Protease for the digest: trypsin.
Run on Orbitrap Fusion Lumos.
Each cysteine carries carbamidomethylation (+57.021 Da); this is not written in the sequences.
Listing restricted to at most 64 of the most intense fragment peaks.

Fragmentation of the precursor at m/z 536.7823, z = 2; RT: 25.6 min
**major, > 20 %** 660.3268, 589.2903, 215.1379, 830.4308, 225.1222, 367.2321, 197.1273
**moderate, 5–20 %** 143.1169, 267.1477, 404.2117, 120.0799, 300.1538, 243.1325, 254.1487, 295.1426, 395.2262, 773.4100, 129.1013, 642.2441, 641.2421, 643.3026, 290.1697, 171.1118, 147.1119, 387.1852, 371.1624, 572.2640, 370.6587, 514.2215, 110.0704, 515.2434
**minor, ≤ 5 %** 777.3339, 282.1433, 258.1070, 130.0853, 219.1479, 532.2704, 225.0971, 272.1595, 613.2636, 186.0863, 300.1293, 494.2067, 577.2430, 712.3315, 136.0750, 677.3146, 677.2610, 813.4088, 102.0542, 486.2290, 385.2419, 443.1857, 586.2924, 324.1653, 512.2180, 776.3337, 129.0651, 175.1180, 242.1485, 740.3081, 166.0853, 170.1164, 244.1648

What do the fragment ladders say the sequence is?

A precursor at m/z 536.7823 with charge 2+ means a neutral mass of 1071.550 Da.

y series from the C-terminal end, starting value H2O + H+ (19.018):
y1 147.1119: +128.0941 = K
y2 290.1697: +143.0578 = E(+14.02)
y3 404.2117: +114.0420 = N
y4 532.2704: +128.0587 = Q
y5 589.2903: +57.0199 = G
y6 660.3268: +71.0365 = A
y7 773.4100: +113.0832 = L/I
y8 830.4308: +57.0208 = G
MH+ exceeds the last y ion by 242.13, corresponding to a gap (could be E + L/I, or K + N, in either order)

Reading the b ions from the N-terminus, with a proton (1.007) as the start:
b2 243.1325: +242.1252 = a gap (could be E + L/I, or K + N, in either order)
b3 300.1538: +57.0213 = G

Partial sequence: [242.1252]GLAGQNE(+14.02)K. L stands for leucine or isoleucine, which have the same mass.

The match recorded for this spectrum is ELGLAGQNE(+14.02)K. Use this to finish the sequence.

The gap of 242.1252 is EL, calculated 242.127.
Whole peptide: calculated 1071.556 Da, measured 1071.550.

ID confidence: probable
Labelled peaks:
  147.1119 y1
  290.1697 y2
  404.2117 y3
  532.2704 y4
  589.2903 y5
  660.3268 y6
  773.4100 y7
  830.4308 y8
  243.1325 b2
  300.1538 b3
  129.1013 y1-H2O
  130.0853 y1-NH3
  387.1852 y3-NH3
  515.2434 y4-NH3
  572.2640 y5-NH3
  643.3026 y6-NH3
  813.4088 y8-NH3
  225.1222 b2-H2O
  282.1433 b3-H2O
  395.2262 b4-H2O
  102.0542 a1
  215.1379 a2
  272.1595 a3
  129.0651 AG internal
  143.1169 LG-CO internal
  171.1118 LG internal
  186.0863 GQ internal
  242.1485 GLA internal
  258.1070 NE(+14.02) internal
  300.1293 GQN internal
  371.1624 AGQN internal
  443.1857 GQNE(+14.02) internal